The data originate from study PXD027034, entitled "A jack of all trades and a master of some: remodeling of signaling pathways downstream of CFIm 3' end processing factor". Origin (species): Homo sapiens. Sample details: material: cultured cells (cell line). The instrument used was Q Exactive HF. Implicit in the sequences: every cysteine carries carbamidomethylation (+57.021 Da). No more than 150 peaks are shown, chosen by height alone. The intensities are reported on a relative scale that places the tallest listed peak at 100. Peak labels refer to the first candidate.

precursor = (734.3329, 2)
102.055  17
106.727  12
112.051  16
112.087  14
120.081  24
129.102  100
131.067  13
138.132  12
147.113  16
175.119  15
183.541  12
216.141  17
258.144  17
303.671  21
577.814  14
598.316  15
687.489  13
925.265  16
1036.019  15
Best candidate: none found